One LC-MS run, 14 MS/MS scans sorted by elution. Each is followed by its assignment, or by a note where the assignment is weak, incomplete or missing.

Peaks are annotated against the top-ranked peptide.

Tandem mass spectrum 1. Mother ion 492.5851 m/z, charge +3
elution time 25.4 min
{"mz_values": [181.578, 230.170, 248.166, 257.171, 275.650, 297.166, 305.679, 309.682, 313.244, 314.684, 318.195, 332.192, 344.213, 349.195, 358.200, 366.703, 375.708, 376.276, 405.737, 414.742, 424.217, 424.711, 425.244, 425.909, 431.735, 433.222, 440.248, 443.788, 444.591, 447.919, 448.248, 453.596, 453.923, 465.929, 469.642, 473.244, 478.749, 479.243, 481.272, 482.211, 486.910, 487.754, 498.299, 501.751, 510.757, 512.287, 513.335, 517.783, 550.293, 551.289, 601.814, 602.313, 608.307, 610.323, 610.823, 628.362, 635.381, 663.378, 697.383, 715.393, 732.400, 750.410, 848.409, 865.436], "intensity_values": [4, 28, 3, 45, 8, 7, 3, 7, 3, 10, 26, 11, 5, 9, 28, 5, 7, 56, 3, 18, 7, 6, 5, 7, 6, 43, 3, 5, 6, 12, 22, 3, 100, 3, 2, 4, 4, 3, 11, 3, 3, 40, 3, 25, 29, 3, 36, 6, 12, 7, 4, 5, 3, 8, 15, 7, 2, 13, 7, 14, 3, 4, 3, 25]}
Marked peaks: 376.28 [y1], 513.34 [y2], 257.17 [y2^2], 628.36 [y3], 314.68 [y3^2], 715.39 [y4], 358.20 [y4^2], 414.74 [y5^2], 344.21 [b1], 481.27 [b2], 482.21 [b6^2], 305.68 [y3-H2O^2], 697.38 [y4-H2O], 349.20 [y4-H2O^2], 405.74 [y5-H2O^2], 517.78 [y7-H3PO4^2], 550.29 [b3-H3PO4], 275.65 [b3-H3PO4^2], 663.38 [b4-H3PO4], 332.19 [b4-H3PO4^2], 750.41 [b5-H3PO4], 375.71 [b5-H3PO4^2], 865.44 [b6-H3PO4], 433.22 [b6-H3PO4^2], 501.75 [b7-H3PO4^2], 486.91 [parent-NH3^3], 230.17 [tag ion]
Matches:
1. [TMT6plex]-NHS[Phospho]ISDHK[TMT6plex] (confident)

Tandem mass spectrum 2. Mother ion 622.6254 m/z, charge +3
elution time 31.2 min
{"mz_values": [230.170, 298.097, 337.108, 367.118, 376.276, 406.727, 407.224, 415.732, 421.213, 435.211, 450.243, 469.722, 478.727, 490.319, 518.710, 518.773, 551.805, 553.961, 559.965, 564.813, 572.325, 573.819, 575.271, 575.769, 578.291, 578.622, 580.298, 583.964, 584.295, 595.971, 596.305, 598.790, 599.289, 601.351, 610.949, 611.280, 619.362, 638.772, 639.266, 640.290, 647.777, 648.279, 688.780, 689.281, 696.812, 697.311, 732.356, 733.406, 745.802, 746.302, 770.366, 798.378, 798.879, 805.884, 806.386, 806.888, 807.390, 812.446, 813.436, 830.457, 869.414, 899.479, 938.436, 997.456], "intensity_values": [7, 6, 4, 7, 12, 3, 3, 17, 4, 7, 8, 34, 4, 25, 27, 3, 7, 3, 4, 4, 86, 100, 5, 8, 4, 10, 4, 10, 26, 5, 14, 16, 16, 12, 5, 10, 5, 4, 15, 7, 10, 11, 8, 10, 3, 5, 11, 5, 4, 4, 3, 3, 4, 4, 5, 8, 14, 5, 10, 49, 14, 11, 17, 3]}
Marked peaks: 376.28 [y1], 490.32 [y2], 619.36 [y3], 733.41 [y4], 830.46 [y5], 415.73 [y5^2], 997.46 [y6], 647.78 [y8^2], 572.33 [b3], 732.36 [b4], 869.41 [b5], 435.21 [b5^2], 518.71 [b6^2], 688.78 [b9^2], 745.80 [b10^2], 601.35 [y3-H2O], 812.45 [y5-H2O], 813.44 [y5-NH3], 406.73 [y5-H2O^2], 407.22 [y5-NH3^2], 899.48 [y6-H3PO4], 450.24 [y6-H3PO4^2], 518.77 [y7-H3PO4^2], 598.79 [y8-H3PO4^2], 638.77 [y8-H2O^2], 639.27 [y8-NH3^2], 938.44 [b6-H3PO4], 469.72 [b6-H3PO4^2], 575.27 [b8-H3PO4^2], 696.81 [b10-H3PO4^2], 298.10 [internal-C[Carbamidomethyl]H], 230.17 [tag ion], 599.29 [y8-H3PO4^2 M+1], 648.28 [y8^2 M+1], 689.28 [b9^2 M+1], 746.30 [b10^2 M+1]
Matches:
1. [TMT6plex]-INDC[Carbamidomethyl]HS[Phospho]PNENK[TMT6plex] (confident)

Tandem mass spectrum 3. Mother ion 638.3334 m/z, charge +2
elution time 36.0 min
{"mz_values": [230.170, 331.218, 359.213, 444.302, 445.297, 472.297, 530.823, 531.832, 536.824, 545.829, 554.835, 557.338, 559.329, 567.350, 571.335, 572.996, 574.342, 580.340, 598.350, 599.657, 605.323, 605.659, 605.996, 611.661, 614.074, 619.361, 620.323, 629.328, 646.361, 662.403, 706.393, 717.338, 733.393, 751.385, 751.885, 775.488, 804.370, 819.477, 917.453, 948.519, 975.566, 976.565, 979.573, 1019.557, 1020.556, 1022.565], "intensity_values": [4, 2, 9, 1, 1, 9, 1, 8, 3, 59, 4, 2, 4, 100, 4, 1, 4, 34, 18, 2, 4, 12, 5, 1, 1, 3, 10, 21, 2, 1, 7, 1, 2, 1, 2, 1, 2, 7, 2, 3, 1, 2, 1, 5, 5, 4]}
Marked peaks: 717.34 [y4], 804.37 [y5], 917.45 [y6], 359.21 [b1], 472.30 [b2], 559.33 [b3], 646.36 [b4], 733.39 [b5], 545.83 [b6^2], 445.30 [y2-H3PO4], 619.36 [y4-H3PO4], 706.39 [y5-H3PO4], 819.48 [y6-H3PO4], 536.82 [b6-H2O^2], 331.22 [a1], 444.30 [a2], 629.33 [parent-H2O^2], 230.17 [tag ion]
Matches:
1. [TMT6plex]-EISSSK[TMT6plex]S[Phospho] (probable)
2. [TMT6plex]-EISSS[Phospho]K[TMT6plex]S (unlikely)
Too few site-determining ions to place the modification firmly.

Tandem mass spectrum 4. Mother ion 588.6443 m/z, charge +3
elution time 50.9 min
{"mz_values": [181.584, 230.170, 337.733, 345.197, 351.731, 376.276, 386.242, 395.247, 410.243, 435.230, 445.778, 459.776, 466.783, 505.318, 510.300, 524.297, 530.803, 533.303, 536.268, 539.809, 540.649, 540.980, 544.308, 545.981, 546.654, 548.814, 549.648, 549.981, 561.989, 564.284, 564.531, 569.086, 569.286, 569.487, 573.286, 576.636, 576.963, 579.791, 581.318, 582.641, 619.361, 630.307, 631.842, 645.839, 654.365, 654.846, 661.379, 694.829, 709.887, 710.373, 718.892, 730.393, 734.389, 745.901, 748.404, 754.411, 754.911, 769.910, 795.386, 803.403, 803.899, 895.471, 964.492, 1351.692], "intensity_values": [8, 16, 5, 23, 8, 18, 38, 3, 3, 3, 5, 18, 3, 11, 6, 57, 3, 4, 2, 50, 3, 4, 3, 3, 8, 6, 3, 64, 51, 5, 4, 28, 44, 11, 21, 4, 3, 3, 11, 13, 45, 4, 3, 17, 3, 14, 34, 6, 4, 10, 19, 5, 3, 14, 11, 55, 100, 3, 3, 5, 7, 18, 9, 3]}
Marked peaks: 376.28 [y1], 505.32 [y2], 619.36 [y3], 748.40 [y4], 895.47 [y5], 710.37 [y7^2], 345.20 [b1], 351.73 [b2^2], 435.23 [b3^2], 573.29 [b5^2], 630.31 [b6^2], 694.83 [b7^2], 730.39 [y4-H2O], 964.49 [y6-H3PO4], 661.38 [y7-H3PO4^2], 386.24 [b3-H3PO4^2], 459.78 [b4-H3PO4^2], 524.30 [b5-H3PO4^2], 564.28 [b5-H2O^2], 581.32 [b6-H3PO4^2], 645.84 [b7-H3PO4^2], 582.64 [parent-H2O^3], 230.17 [tag ion]
Matches:
1. [TMT6plex]-DK[TMT6plex]S[Phospho]FENEK[TMT6plex] (confident)

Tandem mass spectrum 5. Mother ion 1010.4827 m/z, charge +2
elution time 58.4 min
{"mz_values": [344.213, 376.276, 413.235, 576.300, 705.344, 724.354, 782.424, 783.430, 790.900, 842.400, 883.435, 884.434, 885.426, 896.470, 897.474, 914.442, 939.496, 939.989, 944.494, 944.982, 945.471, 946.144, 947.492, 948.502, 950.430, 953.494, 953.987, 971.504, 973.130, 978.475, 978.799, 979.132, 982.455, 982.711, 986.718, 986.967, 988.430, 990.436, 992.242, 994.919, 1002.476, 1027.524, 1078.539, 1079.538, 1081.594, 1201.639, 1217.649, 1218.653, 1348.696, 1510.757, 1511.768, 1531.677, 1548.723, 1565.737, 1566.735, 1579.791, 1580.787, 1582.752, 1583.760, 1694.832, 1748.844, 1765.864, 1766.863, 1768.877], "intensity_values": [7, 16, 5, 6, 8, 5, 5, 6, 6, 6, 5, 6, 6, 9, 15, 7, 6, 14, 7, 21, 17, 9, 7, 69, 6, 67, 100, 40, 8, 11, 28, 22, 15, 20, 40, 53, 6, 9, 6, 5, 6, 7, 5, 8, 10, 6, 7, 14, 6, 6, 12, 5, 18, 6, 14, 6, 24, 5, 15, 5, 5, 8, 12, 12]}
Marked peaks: 376.28 [y1], 782.42 [y4], 896.47 [y5], 1217.65 [y8], 344.21 [b1], 413.24 [b2-H3PO4], 576.30 [b3-H3PO4], 705.34 [b4-H3PO4], 842.40 [b5-H3PO4]
Matches:
1. [TMT6plex]-NS[Phospho]YEHAINNYEK[TMT6plex] (probable)

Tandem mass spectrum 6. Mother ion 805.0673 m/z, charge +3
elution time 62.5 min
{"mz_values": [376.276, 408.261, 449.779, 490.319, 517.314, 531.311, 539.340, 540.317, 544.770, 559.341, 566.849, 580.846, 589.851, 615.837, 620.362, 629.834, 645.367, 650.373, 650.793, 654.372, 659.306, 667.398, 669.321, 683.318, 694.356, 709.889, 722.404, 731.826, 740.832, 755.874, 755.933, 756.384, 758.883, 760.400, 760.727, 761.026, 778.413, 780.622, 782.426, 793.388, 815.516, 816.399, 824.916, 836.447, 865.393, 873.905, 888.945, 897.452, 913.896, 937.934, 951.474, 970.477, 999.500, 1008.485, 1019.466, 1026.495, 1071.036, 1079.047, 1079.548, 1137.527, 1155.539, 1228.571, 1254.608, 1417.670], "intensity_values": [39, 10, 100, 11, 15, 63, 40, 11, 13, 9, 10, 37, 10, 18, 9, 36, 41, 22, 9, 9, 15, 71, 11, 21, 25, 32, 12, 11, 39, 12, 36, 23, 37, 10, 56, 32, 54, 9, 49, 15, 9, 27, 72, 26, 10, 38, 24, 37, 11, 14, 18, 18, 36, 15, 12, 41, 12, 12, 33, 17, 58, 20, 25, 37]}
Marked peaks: 376.28 [y1], 539.34 [y2], 667.40 [y3], 782.43 [y4], 897.45 [y5], 1026.50 [y6], 1155.54 [y7], 1254.61 [y8], 1417.67 [y9], 913.90 [y12^2], 815.52 [b3], 408.26 [b3^2], 629.83 [b6^2], 694.36 [b7^2], 758.88 [b8^2], 816.40 [b9^2], 873.91 [b10^2], 937.93 [b11^2], 1019.47 [b12^2], 650.37 [y3-NH3], 1008.49 [y6-H2O], 1137.53 [y7-H2O], 449.78 [b4-H3PO4^2], 531.31 [b5-H3PO4^2], 580.85 [b6-H3PO4^2], 645.37 [b7-H3PO4^2], 709.89 [b8-H3PO4^2], 824.92 [b10-H3PO4^2], 865.39 [b10-NH3^2], 888.95 [b11-H3PO4^2], 970.48 [b12-H3PO4^2]
Matches:
1. [TMT6plex]-K[TMT6plex]NNT[Phospho]YVEEDDQYK[TMT6plex] (confident)

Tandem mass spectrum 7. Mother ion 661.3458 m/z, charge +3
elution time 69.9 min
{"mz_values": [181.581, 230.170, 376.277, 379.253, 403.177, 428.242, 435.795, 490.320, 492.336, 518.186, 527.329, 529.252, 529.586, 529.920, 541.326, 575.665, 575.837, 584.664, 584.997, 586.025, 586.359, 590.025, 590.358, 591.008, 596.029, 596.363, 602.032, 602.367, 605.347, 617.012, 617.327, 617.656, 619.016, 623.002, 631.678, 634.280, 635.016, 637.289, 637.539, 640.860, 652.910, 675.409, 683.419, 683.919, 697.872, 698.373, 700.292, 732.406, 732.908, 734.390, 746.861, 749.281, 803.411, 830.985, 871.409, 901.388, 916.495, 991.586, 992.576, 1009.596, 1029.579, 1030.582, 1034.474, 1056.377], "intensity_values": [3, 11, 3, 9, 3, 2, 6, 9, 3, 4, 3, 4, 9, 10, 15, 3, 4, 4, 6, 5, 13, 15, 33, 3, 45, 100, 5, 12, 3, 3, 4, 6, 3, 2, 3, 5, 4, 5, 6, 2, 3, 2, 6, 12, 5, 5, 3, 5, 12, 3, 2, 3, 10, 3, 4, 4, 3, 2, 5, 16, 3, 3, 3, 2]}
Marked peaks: 376.28 [y1], 490.32 [y2], 605.35 [y3], 734.39 [y4], 901.39 [y5], 428.24 [b3^2], 541.33 [b5^2], 746.86 [b8^2], 803.41 [y5-H3PO4], 916.50 [y6-H3PO4], 1029.58 [y7-H3PO4], 379.25 [b3-H3PO4^2], 435.80 [b4-H3PO4^2], 492.34 [b5-H3PO4^2], 575.84 [b6-H3PO4^2], 697.87 [b8-H3PO4^2], 230.17 [tag ion], 698.37 [b8-H3PO4^2 M+1], 1030.58 [y7-H3PO4 M+1]
Matches:
1. [TMT6plex]-K[TMT6plex]S[Phospho]TLLS[Phospho]EDNK[TMT6plex] (possible)
2. [TMT6plex]-K[TMT6plex]ST[Phospho]LLS[Phospho]EDNK[TMT6plex] (possible)
Too few site-determining ions to place the modification firmly.

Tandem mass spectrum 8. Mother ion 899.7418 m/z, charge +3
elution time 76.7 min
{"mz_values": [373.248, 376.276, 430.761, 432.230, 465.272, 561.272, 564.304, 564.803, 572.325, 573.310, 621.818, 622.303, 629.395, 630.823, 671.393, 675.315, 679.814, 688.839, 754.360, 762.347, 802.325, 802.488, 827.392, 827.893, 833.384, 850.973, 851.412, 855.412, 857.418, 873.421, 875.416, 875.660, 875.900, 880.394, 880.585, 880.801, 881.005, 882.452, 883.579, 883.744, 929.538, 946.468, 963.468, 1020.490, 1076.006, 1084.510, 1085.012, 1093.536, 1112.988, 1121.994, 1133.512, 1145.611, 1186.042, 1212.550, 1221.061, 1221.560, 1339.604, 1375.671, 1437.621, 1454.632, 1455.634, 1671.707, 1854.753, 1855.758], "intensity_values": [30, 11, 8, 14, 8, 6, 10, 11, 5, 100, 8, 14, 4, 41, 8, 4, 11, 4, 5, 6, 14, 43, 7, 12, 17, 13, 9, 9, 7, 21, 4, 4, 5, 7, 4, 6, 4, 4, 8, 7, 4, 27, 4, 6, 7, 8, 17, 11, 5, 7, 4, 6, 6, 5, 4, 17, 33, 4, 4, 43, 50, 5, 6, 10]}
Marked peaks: 376.28 [y1], 373.25 [y4^2], 430.76 [y5^2], 622.30 [y8^2], 679.81 [y9^2], 432.23 [b2], 561.27 [b3], 675.32 [b4], 762.35 [b5], 833.38 [b6], 946.47 [b7], 1093.54 [b8], 1339.60 [b10], 1454.63 [b11], 629.40 [y3-NH3], 929.54 [y6-H3PO4], 465.27 [y6-H3PO4^2], 1145.61 [y8-H3PO4], 573.31 [y8-H3PO4^2], 630.82 [y9-H3PO4^2], 1375.67 [y10-H3PO4], 1455.63 [y10-H2O], 827.39 [y12-H3PO4^2], 1084.51 [y17-H3PO4^2], 1854.75 [b15-H3PO4], 827.89 [y12-H3PO4^2 M+1], 1085.01 [y17-H3PO4^2 M+1], 1855.76 [b15-H3PO4 M+1]
Matches:
1. [TMT6plex]-SDENSAIFMDDSES[Phospho]DVNRK[TMT6plex] (confident)

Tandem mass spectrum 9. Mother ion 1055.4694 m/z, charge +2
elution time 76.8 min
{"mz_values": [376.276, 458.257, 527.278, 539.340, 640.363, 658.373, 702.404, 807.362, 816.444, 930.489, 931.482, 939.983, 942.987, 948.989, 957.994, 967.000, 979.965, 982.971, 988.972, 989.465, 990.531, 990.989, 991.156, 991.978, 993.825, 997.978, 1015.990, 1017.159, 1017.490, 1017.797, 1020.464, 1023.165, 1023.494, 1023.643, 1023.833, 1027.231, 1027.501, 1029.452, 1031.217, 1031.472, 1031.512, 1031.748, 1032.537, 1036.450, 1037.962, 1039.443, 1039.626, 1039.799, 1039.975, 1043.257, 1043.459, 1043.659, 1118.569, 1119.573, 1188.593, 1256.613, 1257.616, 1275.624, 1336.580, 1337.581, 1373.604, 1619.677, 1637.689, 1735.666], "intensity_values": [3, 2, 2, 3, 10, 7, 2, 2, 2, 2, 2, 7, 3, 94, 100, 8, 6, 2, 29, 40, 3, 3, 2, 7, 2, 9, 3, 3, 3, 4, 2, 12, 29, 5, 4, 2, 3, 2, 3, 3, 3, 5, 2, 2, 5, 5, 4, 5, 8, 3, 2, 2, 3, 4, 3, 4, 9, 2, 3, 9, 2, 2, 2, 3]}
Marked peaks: 376.28 [y1], 539.34 [y2], 702.40 [y3], 816.44 [y4], 930.49 [y5], 1118.57 [y7], 458.26 [b2], 658.37 [b4], 527.28 [b3-H2O], 640.36 [b4-H2O], 807.36 [b5-H2O]
Matches:
1. [TMT6plex]-NNSIS[Phospho]S[Phospho]STNNYYK[TMT6plex] (possible)
2. [TMT6plex]-NNS[Phospho]IS[Phospho]SSTNNYYK[TMT6plex] (unlikely)
3. [TMT6plex]-NNS[Phospho]ISS[Phospho]STNNYYK[TMT6plex] (unlikely)
Too few site-determining ions to place the modification firmly.

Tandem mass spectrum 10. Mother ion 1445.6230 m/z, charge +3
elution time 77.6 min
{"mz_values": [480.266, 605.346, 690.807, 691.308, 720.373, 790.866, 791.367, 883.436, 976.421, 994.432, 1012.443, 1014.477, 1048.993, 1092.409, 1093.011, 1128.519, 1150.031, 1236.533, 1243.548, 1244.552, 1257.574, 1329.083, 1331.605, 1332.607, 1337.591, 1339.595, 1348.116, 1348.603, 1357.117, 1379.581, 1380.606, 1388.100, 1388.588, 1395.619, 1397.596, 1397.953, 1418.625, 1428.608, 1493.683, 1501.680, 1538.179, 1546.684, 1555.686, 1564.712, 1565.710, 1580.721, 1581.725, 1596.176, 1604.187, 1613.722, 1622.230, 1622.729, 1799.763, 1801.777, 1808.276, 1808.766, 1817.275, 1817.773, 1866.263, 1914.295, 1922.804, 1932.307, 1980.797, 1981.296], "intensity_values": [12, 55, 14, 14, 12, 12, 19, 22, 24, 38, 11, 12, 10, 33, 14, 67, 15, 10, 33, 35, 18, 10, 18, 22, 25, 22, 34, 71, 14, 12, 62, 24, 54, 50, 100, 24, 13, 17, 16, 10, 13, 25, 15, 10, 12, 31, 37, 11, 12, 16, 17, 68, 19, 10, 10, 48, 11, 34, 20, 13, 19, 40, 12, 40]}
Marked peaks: 605.35 [y3], 720.37 [y4], 883.44 [y5], 1014.48 [y6], 1128.52 [y7], 1243.55 [y8], 1380.61 [y9], 690.81 [y9^2], 1493.68 [y10], 1580.72 [y11], 790.87 [y11^2], 1048.99 [y16^2], 1622.23 [y26^2], 480.27 [b2], 1092.41 [b7], 1604.19 [b26^2], 1613.72 [y26-NH3^2], 994.43 [b7-H3PO4], 1236.53 [b9-H3PO4], 1564.71 [b12-H3PO4], 691.31 [y9^2 M+1], 791.37 [y11^2 M+1], 1244.55 [y8 M+1], 1565.71 [b12-H3PO4 M+1], 1581.73 [y11 M+1]
Matches:
1. [TMT6plex]-SYSS[Phospho]NEDNQISQC[Carbamidomethyl]SQNSSTNTLSIHDNMYDNDK[TMT6plex] (possible)
2. [TMT6plex]-SYS[Phospho]SNEDNQISQC[Carbamidomethyl]SQNSSTNTLSIHDNMYDNDK[TMT6plex] (possible)
Too few site-determining ions to place the modification firmly.

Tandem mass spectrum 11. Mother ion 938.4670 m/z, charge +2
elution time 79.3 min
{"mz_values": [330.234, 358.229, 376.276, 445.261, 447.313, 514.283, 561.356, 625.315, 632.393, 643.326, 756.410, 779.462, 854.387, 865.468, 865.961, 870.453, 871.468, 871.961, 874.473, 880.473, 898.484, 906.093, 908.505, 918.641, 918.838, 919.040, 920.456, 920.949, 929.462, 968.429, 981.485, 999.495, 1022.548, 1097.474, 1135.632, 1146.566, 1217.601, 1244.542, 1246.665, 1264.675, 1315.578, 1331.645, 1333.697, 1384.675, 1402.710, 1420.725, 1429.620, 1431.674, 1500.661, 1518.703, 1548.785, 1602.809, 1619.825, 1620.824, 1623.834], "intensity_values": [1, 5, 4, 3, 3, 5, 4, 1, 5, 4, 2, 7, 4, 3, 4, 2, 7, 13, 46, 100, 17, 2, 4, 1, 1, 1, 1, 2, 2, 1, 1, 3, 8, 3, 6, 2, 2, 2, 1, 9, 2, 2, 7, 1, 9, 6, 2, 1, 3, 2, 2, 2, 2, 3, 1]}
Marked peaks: 376.28 [y1], 447.31 [y2], 561.36 [y3], 632.39 [y4], 779.46 [y5], 908.51 [y6], 1022.55 [y7], 1135.63 [y8], 1264.68 [y9], 1431.67 [y10], 1518.70 [y11], 358.23 [b1], 445.26 [b2], 854.39 [b5], 968.43 [b6], 1097.47 [b7], 1244.54 [b8], 1315.58 [b9], 1429.62 [b10], 1500.66 [b11], 1246.67 [y9-H2O], 1333.70 [y10-H3PO4], 1420.73 [y11-H3PO4], 514.28 [b3-H3PO4], 643.33 [b4-H3PO4], 756.41 [b5-H3PO4], 870.45 [b6-H3PO4], 999.50 [b7-H3PO4], 1146.57 [b8-H3PO4], 1217.60 [b9-H3PO4], 1331.65 [b10-H3PO4], 330.23 [a1], 929.46 [parent-H2O^2]
Matches:
1. [TMT6plex]-QSS[Phospho]EINEFANAK[TMT6plex] (confident)

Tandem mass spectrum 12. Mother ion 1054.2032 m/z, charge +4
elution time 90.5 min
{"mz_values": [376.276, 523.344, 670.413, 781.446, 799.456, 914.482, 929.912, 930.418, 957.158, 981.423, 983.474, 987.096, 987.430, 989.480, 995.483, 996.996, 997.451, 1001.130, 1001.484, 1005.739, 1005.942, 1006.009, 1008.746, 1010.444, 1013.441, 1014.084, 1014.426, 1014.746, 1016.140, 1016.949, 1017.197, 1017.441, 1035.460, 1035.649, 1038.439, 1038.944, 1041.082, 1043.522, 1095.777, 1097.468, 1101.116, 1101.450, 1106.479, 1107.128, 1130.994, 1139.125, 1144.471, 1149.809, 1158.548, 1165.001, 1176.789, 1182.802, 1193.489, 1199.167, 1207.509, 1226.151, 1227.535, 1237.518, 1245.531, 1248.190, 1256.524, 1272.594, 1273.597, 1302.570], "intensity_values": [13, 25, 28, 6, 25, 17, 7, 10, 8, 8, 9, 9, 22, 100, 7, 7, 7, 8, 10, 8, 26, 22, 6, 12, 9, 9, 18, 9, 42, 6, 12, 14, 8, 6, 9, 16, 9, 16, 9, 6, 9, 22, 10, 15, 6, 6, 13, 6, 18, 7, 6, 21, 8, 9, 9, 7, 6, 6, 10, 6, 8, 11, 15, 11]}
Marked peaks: 376.28 [y1], 523.34 [y2], 670.41 [y3], 799.46 [y4], 914.48 [y5], 1043.52 [y6], 1158.55 [y7], 1272.59 [y8], 1013.44 [b7], 1256.52 [b9], 1207.51 [b19^2], 981.42 [b23^3], 1139.13 [b27^3], 781.45 [y4-H2O], 1097.47 [y16-NH3^2], 1273.60 [y8 M+1]
Matches:
1. [TMT6plex]-ISS[Phospho]NGNMQDNNQLYDHSEGHNNYNDEDEFFK[TMT6plex] (possible)
2. [TMT6plex]-IS[Phospho]SNGNMQDNNQLYDHSEGHNNYNDEDEFFK[TMT6plex] (possible)
Too few site-determining ions to place the modification firmly.

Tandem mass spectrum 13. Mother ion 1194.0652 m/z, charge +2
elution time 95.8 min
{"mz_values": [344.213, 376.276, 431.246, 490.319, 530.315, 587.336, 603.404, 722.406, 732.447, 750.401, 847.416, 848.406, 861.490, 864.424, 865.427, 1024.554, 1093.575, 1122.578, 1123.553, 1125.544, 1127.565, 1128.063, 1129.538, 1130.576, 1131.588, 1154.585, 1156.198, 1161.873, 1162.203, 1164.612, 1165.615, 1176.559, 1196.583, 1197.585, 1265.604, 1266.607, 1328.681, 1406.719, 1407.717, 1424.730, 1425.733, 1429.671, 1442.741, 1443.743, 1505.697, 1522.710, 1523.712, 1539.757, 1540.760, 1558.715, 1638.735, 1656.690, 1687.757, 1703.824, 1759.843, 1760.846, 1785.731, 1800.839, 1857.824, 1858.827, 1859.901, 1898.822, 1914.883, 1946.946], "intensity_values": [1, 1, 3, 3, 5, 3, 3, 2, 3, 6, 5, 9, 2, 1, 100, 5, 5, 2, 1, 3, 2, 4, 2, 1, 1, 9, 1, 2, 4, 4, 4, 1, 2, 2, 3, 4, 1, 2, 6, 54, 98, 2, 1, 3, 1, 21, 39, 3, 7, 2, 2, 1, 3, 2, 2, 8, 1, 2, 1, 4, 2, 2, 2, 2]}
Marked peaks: 376.28 [y1], 490.32 [y2], 603.40 [y3], 732.45 [y4], 861.49 [y5], 1024.55 [y6], 1522.71 [y10], 1857.82 [y13], 344.21 [b1], 431.25 [b2], 530.32 [b3], 587.34 [b4], 750.40 [b5], 865.43 [b6], 1125.54 [b8], 1196.58 [b9], 1093.58 [y7-H3PO4], 1164.61 [y8-H3PO4], 1424.73 [y10-H3PO4], 1539.76 [y11-H3PO4], 1759.84 [y13-H3PO4], 847.42 [b6-H2O], 848.41 [b6-NH3], 1265.60 [b10-H3PO4], 722.41 [a5], 1165.62 [y8-H3PO4 M+1], 1197.59 [b9 M+1], 1266.61 [b10-H3PO4 M+1], 1523.71 [y10 M+1]
Matches:
1. [TMT6plex]-NSVGYDPYAS[Phospho]YEEINK[TMT6plex] (confident)

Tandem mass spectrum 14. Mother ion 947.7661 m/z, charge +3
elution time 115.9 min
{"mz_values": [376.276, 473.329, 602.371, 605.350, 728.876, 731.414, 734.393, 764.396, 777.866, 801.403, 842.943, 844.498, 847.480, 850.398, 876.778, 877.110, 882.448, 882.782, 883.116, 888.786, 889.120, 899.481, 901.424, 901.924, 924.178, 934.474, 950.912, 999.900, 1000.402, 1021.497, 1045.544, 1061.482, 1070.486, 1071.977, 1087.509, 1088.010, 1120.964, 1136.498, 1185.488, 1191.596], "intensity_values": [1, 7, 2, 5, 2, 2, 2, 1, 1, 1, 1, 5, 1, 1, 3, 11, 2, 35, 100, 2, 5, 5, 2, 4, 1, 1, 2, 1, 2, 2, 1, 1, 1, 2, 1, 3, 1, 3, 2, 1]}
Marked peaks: 376.28 [y1], 473.33 [y2], 602.37 [y3], 731.41 [y4], 844.50 [y5], 605.35 [b3], 734.39 [b4], 847.48 [b5], 1045.54 [b7-H3PO4]
Matches:
1. [TMT6plex]-FLDEIS[Phospho]EANRS[Phospho]AC[Carbamidomethyl]DLEEPK[TMT6plex] (probable)

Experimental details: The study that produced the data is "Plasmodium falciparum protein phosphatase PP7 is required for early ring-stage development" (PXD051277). This one is from Plasmodium falciparum 3D7. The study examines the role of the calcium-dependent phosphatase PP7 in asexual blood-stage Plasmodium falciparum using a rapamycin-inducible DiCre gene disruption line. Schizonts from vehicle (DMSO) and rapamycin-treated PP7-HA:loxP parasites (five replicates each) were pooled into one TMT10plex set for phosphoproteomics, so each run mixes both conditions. Sample details: strain: 3D7 DiCre PP7-HA:loxP; material: schizonts (saponin-lysed parasite pellet); medium: RPMI 1640 with Albumax II in human erythrocytes; extract: SMOAC phosphopeptide enrichment, basic reversed-phase fractionation; tmt channels: vehicle (DMSO) vs rapamycin-induced PP7 disruption, 5 each; fraction: fraction 4. Proteolysis was carried out with trypsin. Precursors were fragmented using CID; instrument: Orbitrap Eclipse.